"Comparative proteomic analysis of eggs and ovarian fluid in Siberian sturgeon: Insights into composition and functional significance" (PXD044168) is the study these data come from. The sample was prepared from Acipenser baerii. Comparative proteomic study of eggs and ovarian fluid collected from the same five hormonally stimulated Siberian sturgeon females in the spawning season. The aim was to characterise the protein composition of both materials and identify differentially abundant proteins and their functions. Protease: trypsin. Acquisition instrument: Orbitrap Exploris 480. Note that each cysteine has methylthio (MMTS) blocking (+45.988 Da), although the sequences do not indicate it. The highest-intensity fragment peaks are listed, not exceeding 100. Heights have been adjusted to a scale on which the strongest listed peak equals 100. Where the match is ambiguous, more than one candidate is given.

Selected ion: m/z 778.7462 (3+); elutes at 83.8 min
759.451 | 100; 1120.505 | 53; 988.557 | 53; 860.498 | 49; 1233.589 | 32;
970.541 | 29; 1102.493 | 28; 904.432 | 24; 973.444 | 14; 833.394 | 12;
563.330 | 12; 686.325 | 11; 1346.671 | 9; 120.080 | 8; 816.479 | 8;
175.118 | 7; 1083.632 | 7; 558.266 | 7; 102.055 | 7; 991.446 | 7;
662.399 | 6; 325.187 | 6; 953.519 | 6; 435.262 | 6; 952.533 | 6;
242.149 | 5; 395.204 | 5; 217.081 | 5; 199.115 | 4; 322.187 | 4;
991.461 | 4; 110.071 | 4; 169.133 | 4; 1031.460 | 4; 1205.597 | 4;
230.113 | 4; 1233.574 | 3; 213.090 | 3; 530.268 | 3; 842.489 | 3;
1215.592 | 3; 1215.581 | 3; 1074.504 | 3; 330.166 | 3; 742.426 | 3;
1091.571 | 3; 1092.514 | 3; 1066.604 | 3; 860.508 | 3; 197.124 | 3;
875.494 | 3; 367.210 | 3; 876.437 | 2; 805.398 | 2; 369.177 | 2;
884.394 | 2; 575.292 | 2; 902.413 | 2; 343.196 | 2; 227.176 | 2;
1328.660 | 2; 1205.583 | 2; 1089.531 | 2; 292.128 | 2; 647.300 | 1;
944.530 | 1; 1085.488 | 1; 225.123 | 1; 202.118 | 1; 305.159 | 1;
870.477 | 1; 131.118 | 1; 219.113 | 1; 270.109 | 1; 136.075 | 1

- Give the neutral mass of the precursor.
  The neutral mass is 2333.217 Da, from (m/z − 1.00728) × 3.

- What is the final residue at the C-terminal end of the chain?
  It is arginine (R).

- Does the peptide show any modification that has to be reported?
  Nope.

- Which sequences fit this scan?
  GSLHYQFASELLQTPVQLFR
Est. probability: 99%

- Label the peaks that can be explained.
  {"immonium E": 102.055, "immonium H": 110.071, "immonium F": 120.080, "immonium Y": 136.075, "y(1)": 175.118, "QT-CO internal": 202.118, "SE internal": 217.081, "FA internal": 219.113, "LL internal": 227.176, "QT internal": 230.113, "LQ internal": 242.149, "YQ internal": 292.128, "y(2)-NH3": 305.159, "y(2)": 322.187, "PVQ internal": 325.187, "SEL internal": 330.166, "LQT internal": 343.196, "a(4)": 367.210, "b(4)": 395.204, "a(5)": 530.268, "b(5)": 558.266, "y(4)": 563.330, "y(5)": 662.399, "b(6)": 686.325, "y(6)-NH3": 742.426, "y(6)": 759.451, "a(7)": 805.398, "b(7)": 833.394, "y(7)-H2O": 842.489, "y(7)": 860.498, "a(8)": 876.437, "b(8)": 904.432, "y(8)-H2O": 970.541, "b(9)-H2O": 973.444, "y(8)": 988.557, "b(9)": 991.461, "y(9)-H2O": 1083.632, "a(10)": 1092.514, "b(10)-H2O": 1102.493, "b(10)": 1120.505, "a(11)": 1205.597, "b(11)-H2O": 1215.581, "b(11)": 1233.589, "b(12)-H2O": 1328.660, "b(12)": 1346.671}

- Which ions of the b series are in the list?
  b4, b5, b6, b7, b8, b9, b10, b11 and b12.

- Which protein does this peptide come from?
  Guanylate cyclase (EOD39_8564, A0A662YZ26, Acipenser ruthenus), residues 1564 to 1583; the same sequence is also encoded elsewhere (other genes: 1).

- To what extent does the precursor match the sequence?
  m/z (calc) = 778.7462; error = 0.0 ppm.